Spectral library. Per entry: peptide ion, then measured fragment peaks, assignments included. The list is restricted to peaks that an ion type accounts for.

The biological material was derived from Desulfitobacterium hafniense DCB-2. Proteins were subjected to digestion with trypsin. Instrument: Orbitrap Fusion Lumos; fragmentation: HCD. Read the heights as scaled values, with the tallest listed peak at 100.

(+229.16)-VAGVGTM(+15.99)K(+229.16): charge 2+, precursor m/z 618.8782
- 230.1725(62) = whole tag
- 301.2469(30) = a1
- 329.2422(25) = b1
- 372.2849(4) = a2
- 376.2801(11) = y1
- 400.2805(14) = b2
- 457.3026(19) = b3
- 459.3184(9) = y2-CH4SO
- 528.3770(28) = a4
- 556.3721(13) = b4
- 560.3671(5) = y3-CH4SO
- 586.8807(100) = precursor-CH4SO 2+
- 613.3943(8) = b5
- 681.3880(2) = y4
- 686.4478(7) = a6
- 714.4429(8) = b6
- 716.4590(5) = y5-CH4SO
- 773.4807(15) = y6-CH4SO
- 797.4811(3) = b7-CH4SO
- 837.4799(1) = y6
- 844.5187(30) = y7-CH4SO
- 908.5184(3) = y7
Estimated confidence: near certain, 99%